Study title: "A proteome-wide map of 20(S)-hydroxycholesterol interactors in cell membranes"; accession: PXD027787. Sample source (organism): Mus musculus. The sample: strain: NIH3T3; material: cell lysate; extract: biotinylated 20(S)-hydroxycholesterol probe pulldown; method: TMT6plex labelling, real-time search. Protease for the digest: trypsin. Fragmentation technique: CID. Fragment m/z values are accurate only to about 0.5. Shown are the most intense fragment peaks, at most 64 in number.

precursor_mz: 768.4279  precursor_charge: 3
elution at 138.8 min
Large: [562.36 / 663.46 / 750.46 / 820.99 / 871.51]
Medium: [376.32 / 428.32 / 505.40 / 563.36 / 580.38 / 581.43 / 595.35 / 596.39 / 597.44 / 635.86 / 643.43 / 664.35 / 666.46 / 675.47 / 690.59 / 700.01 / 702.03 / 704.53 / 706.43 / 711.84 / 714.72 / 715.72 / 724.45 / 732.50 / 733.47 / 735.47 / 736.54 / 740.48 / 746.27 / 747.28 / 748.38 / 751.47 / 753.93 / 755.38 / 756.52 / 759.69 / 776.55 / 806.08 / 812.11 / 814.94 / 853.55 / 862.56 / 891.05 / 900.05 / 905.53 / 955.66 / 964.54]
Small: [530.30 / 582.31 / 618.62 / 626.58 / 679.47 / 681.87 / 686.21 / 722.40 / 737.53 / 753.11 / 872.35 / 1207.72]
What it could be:
- FGLK[+229.1629]PYTSFQELTGEK[+229.1629] - secure
Modified residues: a TMT 6/10/11-plex tag on K4 and a TMT 6/10/11-plex tag on K16
Elemental formula: C102[13C]8H169N21[15N]2O30
Mass error: +0.2 ppm
Bond coverage: 8 of 15
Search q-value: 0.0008
Source protein: Prostaglandin G/H synthase 1 (Ptgs1, P22437)
Position in protein: 472-487
Organism: Mus musculus
Peak labels: 376.32 y1; 505.40 y2; 562.36 y3; 563.36 y3 iso1; 635.86 b9^2+; 663.46 y4; 664.35 y4 iso1; 675.47 b4; 700.01 b10^2+; 776.55 y5; 814.94 y12^2+; 820.99 b12^2+; 862.56 b13-18^2+; 871.51 b13^2+; 891.05 b14-18^2+; 900.05 b14^2+; 905.53 y6; 964.54 b15^2+